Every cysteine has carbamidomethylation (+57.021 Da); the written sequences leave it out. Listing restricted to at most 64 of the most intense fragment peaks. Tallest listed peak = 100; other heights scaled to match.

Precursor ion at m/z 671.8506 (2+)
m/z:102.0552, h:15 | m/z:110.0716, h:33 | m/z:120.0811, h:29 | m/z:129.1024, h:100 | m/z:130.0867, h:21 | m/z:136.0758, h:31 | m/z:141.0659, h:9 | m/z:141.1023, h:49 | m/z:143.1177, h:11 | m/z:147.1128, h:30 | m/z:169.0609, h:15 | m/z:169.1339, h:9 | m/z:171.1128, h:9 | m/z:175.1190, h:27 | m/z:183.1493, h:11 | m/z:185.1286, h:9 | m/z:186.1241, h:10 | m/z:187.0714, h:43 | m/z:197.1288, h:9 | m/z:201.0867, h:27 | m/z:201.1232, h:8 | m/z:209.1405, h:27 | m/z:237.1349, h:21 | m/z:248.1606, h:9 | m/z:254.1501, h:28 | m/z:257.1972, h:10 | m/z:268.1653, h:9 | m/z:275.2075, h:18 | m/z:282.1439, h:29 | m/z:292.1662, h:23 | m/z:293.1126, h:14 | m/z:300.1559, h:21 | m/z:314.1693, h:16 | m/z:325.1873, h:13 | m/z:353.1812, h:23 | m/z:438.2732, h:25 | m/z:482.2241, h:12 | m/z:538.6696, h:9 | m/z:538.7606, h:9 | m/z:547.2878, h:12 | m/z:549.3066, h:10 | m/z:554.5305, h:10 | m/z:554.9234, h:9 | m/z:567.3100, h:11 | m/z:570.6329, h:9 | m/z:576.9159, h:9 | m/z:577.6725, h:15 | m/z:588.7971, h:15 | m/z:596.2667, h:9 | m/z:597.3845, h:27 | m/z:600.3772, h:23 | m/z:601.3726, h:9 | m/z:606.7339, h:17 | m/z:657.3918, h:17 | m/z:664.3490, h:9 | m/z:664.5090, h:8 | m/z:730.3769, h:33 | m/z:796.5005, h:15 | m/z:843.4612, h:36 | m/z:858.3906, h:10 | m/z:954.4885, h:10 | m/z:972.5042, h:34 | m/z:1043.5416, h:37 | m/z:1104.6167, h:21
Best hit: EGLAELYEYKK
Confidence: confident
Modified residues: none
Formula: C62H95N13O20
Theoretical neutral mass: 1341.6816 Da
Cleavages seen: 9 of 10
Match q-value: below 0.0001
Species: Homo sapiens
Observed mass: 1341.687 Da
Annotation:
102.0552: a1
129.1024: y1-H2O
130.0867: y1-NH3
136.0758: imm. Y
147.1128: y1
169.0609: b2-H2O
187.0714: b2
257.1972: y2-H2O
275.2075: y2
282.1439: b3-H2O
300.1559: b3
314.1693: int(LAE)
353.1812: b4-H2O
438.2732: y3
482.2241: b5-H2O
549.3066: y4-H2O
567.3100: y4
730.3769: y5
843.4612: y6
954.4885: y7-H2O
972.5042: y7
1043.5416: y8

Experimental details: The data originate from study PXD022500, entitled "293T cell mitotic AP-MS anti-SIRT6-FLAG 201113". Sample source (organism): Homo sapiens. enzyme=trypsin. Mass spectrometer Q Exactive HF, fragmentation HCD.